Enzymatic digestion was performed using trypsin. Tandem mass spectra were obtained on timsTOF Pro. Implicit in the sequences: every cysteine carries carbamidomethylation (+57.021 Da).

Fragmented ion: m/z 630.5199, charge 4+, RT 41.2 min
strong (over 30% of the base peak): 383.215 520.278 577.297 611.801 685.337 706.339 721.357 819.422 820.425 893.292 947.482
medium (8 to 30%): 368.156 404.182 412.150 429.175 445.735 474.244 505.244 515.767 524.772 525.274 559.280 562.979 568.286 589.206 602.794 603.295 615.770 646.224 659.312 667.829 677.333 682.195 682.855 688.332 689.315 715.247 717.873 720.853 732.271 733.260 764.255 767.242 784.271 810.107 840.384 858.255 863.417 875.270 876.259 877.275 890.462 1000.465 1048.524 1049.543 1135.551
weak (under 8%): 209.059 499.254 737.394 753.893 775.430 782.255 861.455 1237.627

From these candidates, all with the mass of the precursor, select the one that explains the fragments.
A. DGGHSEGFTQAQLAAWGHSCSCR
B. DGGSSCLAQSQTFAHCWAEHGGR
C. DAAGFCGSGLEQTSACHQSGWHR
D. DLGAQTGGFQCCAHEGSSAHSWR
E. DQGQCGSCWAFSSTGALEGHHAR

(E)

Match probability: 99%
Fragment matches:
y3	383.215
y4	520.278
y5	577.297
y6	706.339
y7	819.422
y8	890.462
y8^2+	445.735
y9	947.482
y9^2+	474.244
y10	1048.524
y10^2+	524.772
y11	1135.551
y11^2+	568.286
y12^2+	611.801
y13^2+	685.337
y14^2+	720.853
b4	429.175
b5	589.206
b6	646.224
b7	733.260
b8	893.292
y6-18	688.332
y6-17	689.315
y10-18^2+	515.767
y11-18^2+	559.280
y12-18^2+	602.794
y12-17^2+	603.295
b4-17	412.150
b7-18	715.247
b8-18	875.270
b8-17	876.259
y14^2+ isotope	721.357
y7 isotope	820.425